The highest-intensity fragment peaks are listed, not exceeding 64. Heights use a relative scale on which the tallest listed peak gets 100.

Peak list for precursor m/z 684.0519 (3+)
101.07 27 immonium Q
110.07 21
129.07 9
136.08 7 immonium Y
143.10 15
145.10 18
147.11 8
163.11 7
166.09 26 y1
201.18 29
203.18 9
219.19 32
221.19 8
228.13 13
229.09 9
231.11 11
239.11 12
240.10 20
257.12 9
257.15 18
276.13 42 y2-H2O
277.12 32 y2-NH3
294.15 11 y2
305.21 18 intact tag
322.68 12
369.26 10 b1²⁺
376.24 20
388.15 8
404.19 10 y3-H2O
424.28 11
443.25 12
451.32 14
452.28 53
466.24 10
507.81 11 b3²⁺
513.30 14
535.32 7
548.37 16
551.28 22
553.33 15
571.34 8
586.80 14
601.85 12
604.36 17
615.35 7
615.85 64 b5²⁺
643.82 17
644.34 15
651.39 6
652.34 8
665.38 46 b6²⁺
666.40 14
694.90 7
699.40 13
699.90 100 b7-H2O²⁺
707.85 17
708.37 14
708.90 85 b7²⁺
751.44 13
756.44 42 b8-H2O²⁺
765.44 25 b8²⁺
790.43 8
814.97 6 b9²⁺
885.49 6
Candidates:
- (itraq8)-K(itraq8)YNSEVSLVQQF (prob. 0.99)
Modifications: an iTRAQ 8-plex tag on the N-terminus and an iTRAQ 8-plex tag on K1
Elemental formula: C79[13C]14H148N22[15N]2O27
Calculated mass: 2049.1356 Da
Precursor error: -0.8 ppm
Intensity explained: 46%
From protein: Paramyosin (C7M84_006921, A0A3R7QCP1)
Species: Penaeus vannamei
Measured neutral mass: 2049.134 Da
Peptide ends: one end was not made by the enzyme
Residues the ladder does not order: Y2-N3, S4-E5

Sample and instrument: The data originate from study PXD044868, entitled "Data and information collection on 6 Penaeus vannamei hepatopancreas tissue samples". The analysed material came from Penaeus vannamei. Recorded for this sample: material: hepatopancreas; treatment: white spot syndrome virus infection; time: 12 h post infection. The digest was prepared with trypsin. The instrument in this experiment was Q Exactive HF.